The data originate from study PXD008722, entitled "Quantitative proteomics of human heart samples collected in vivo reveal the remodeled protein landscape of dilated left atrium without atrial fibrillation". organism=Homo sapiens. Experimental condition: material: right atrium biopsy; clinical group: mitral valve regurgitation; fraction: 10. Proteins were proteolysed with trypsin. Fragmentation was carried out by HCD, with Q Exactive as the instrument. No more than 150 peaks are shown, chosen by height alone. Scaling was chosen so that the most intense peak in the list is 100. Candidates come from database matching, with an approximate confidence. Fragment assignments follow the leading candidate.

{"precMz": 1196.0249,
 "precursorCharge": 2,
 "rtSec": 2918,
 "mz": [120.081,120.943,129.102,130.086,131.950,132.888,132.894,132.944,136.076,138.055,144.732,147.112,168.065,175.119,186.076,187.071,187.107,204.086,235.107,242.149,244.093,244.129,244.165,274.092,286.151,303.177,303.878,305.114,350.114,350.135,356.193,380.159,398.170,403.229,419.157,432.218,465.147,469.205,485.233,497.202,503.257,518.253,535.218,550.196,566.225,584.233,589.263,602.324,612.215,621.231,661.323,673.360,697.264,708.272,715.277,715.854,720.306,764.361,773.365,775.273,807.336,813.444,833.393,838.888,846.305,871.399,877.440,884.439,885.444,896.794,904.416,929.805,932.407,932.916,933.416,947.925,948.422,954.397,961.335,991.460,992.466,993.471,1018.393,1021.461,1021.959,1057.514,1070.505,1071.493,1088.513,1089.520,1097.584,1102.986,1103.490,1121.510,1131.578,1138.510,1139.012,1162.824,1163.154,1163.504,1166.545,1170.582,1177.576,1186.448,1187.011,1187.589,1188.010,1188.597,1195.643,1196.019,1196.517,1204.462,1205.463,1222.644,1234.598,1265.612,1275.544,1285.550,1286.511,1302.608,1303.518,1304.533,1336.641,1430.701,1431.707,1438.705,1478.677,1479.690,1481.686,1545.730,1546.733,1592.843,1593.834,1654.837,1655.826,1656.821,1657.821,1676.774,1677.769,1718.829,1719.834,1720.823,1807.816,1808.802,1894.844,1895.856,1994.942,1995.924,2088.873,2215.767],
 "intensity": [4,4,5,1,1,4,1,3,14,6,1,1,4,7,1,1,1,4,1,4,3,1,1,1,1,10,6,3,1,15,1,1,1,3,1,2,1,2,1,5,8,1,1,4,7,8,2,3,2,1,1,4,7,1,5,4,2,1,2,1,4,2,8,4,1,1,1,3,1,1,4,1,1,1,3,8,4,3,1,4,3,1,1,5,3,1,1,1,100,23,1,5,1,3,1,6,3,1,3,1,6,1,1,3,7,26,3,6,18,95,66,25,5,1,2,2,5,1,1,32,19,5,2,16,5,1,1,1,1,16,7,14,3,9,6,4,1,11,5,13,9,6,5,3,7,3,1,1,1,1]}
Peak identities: 175.119: y1 +R | 303.177: y2 +Q | 432.218: y3 +E | 503.257: y4 +A | 602.324: y5 +V | 673.360: y6 +A | 833.393: y7 +C(cam) | 991.460: y9 +SA | 1088.513: y10 +P | 1187.589: y11 +V | 1302.608: y12 +D | 1430.701: y13 +K | 715.854: y13 2+ | 1545.730: y14 +D | 773.365: y14 2+ | 1676.774: y15 +M | 838.888: y15 2+ | 1807.816: y16 +M | 1894.844: y17 +S | 947.925: y17 2+ | 1021.461: y18 2+ +F | 1102.986: y19 2+ +Y | 1138.510: y20 2+ +A | 187.071: b2 +DA | 350.135: b3 +Y | 497.202: b4 +F | 584.233: b5 +S | 715.277: b6 +M | 846.305: b7 +M | 961.335: b8 +D | 1204.462: b10 +KD | 1303.518: b11 +V | 2088.873: b19 | 286.151: y2-NH3 | 1070.505: y10-H2O | 1071.493: y10-NH3 | 764.361: y14-H2O 2+ | 566.225: b5-H2O | 697.264: b6-H2O | 1186.448: b10-H2O | 1286.511: b11-NH3 | 469.205: a4 | 1275.544: a11 | 1187.011: precursor-H2O 2+ | 1196.019: precursor 2+ | 235.107: internal-AY | 242.149: internal-AVA | 244.129: internal-DK | 380.159: internal-YFS-H2O | 398.170: internal-YFS | 465.147: internal-SMMD | 120.081: F immonium | 136.076: Y immonium | 948.422: y17 2+ 13C | 992.466: y9 13C | 993.471: y9 13C2 | 1021.959: y18 2+ 13C | 1089.520: y10 13C | 1103.490: y19 2+ 13C | 1139.012: y20 2+ 13C | 1188.597: y11 13C | 1196.517: precursor 2+ 13C | 1205.463: b10 13C | 1431.707: y13 13C | 1546.733: y14 13C | 1677.769: y15 13C | 1895.856: y17 13C
Top candidate: DAYFSMMDKDVPSAC(cam)AVAEQR, high, 99%
Theoretical neutral mass: 2390.0341 Da
Precursor error: +0.5 ppm
Intensity explained: 75%
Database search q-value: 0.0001
Protein: A-kinase anchor protein SPHKAP (SPHKAP, Q2M3C7)
Location: 343-363
Taxon: Homo sapiens
Residues the ladder does not order: S13-A14